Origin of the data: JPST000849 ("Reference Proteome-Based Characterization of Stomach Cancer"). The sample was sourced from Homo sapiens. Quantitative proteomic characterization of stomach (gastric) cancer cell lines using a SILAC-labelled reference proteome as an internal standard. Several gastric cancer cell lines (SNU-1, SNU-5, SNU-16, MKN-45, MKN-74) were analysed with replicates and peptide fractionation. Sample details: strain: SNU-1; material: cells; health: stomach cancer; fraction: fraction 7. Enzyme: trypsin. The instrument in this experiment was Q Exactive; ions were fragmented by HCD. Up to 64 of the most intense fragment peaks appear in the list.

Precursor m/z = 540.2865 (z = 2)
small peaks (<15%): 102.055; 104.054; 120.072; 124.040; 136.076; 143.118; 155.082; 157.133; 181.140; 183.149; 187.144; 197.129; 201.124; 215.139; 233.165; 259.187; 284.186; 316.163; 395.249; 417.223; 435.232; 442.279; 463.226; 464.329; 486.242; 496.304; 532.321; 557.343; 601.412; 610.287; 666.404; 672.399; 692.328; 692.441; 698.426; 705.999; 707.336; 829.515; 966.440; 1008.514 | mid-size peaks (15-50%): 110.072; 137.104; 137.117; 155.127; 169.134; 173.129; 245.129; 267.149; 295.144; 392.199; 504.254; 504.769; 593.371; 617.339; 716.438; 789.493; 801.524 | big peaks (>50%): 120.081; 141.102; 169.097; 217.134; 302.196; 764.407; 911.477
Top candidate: APFFLSDFK(+8)
Assignment confidence: 99%
Close rivals: none close
Chemical formula: C48[13C]6H74N8[15N]2O13; Monoisotopic mass: 1078.5579 Da; Error: +0.5 ppm; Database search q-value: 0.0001; Neutral mass: 1078.558 Da; Residues the ladder does not order: none
Peak annotations: 120.081 immonium F | 302.196 y2 | 764.407 y6 | 911.477 y7 | 141.102 a2 | 169.097 b2 | 217.134 PF-28 internal | 617.339 y5 | 137.117 y1-18 | 504.254 y4 | 155.127 y1 | 245.129 PF internal | 504.769 y8(2+) | 173.129 LS-28 internal | 392.199 PFF internal | 295.144 FF internal | 267.149 FF-28 internal | 417.223 y3 | 316.163 b3 | 201.124 LS internal | 707.336 PFFLSD internal | 284.186 y2-18 | 486.242 y4-18